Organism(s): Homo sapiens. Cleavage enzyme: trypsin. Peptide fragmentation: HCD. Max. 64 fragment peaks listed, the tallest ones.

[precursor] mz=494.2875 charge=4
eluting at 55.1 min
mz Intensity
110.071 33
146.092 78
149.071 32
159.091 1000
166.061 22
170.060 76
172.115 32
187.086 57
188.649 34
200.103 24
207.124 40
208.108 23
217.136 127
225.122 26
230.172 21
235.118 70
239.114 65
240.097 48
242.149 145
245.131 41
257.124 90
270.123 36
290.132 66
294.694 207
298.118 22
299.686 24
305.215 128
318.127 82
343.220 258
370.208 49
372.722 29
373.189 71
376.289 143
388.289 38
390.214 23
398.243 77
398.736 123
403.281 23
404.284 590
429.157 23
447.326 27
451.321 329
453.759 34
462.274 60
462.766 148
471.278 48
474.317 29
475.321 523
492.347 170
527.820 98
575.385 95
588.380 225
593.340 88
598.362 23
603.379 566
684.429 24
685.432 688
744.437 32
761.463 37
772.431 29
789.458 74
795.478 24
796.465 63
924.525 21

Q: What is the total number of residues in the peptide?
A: A total of 11 residues.

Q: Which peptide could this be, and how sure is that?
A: [+304.2071]-VAQWMIQQPHK[+304.2071], confident

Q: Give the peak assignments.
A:
159.091 imm W
685.432 y(3)
404.284 b(1)
603.379 b(3)
475.321 b(2)
451.321 y(1)
343.220 y(3)++
588.380 y(2)
294.694 y(2)++
462.766 y(5)-NH3++
242.149 int IQ
376.289 a(1)
305.215 tag ion
217.136 int MI-CO
398.736 y(4)-NH3++
527.820 y(6)++
575.385 a(3)
257.124 int QQ
593.340 y(7)++
318.127 int WM
789.458 b(4)
373.189 int MIQ
235.118 int PH
290.132 int WM-CO
796.465 y(4)-NH3
370.208 int IQQ
471.278 y(5)++
245.131 int MI
207.124 int PH-CO
761.463 a(4)
110.071 imm H
772.431 b(4)-NH3
447.326 a(2)
200.103 int AQ
795.478 y(4)-H2O
924.525 y(5)-NH3

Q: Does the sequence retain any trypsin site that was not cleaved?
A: The peptide contains none.

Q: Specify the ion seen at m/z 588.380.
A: Assignment for m/z 588.380: y(2), i.e. the last 2 residues (HK), charge 1+.